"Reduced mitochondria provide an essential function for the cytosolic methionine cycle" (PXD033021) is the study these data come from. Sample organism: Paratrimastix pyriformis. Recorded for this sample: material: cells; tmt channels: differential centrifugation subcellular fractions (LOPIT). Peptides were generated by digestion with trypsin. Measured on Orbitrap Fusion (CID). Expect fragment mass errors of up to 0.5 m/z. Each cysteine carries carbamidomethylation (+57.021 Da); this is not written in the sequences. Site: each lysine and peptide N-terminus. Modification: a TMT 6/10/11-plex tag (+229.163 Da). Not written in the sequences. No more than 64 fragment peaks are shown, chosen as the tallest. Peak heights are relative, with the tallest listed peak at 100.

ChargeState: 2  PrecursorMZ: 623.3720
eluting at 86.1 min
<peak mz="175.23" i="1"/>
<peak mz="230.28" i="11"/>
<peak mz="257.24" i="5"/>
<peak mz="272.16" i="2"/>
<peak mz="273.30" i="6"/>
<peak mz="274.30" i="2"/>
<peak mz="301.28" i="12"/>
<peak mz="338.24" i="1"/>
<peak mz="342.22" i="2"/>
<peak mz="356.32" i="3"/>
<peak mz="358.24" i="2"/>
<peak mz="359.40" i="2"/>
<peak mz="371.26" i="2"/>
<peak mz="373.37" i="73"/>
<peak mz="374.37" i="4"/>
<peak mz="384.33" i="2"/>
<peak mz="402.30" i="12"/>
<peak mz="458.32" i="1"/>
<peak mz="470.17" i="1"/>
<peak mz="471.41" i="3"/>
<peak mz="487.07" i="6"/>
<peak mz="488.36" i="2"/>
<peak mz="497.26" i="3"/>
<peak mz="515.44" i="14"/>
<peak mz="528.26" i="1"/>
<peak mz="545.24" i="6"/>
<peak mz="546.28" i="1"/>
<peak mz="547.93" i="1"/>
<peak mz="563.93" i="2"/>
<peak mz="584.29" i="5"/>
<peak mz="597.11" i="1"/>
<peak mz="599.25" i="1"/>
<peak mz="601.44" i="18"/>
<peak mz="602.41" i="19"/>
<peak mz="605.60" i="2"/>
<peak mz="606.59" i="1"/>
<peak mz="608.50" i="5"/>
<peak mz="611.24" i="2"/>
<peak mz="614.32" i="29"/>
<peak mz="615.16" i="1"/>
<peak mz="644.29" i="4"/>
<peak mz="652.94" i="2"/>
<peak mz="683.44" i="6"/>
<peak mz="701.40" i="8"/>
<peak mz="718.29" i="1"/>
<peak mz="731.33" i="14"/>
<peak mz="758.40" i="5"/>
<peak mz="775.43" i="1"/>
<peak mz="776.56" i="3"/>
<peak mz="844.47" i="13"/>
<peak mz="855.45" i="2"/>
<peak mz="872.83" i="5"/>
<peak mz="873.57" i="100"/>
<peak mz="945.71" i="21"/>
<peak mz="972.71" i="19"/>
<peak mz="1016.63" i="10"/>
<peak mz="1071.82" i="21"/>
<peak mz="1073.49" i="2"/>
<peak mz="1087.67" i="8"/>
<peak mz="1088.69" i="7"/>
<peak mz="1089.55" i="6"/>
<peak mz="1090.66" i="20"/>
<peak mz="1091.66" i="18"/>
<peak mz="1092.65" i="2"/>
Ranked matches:
#1 ATISVGDVVR (confidence 99%)
PTMs: only the fixed ones
Molecular formula: C51[13C]4H97N14[15N]O17
Monoisotopic mass: 1244.7291 Da
Mass error: +0.2 ppm
Cleavages seen: 9 of 9
Source protein: Transcription elongation factor SPT5 (PAPYR_9632, A0ABQ8U7U9)
Location: 555-564
Organism: Paratrimastix pyriformis
Neutral mass: 1244.729 Da
Stretches of unproven order: none
Identified fragments:
- 257.24: y2-NH3+
- 301.28: b1+
- 356.32: y3-NH3+
- 373.37: y3+
- 402.30: b2+
- 471.41: y4-NH3+
- 497.26: b3-H2O+
- 515.44: b3+
- 545.24: y5+
- 546.28: y5+ 13C
- 584.29: b4-H2O+
- 602.41: b4+
- 614.32: p-H2O++
- 644.29: y6+
- 683.44: b5-H2O+
- 701.40: b5+
- 731.33: y7+
- 758.40: b6+
- 844.47: y8+
- 855.45: b7-H2O+
- 873.57: b7+
- 945.71: y9+
- 972.71: b8+
- 1071.82: b9+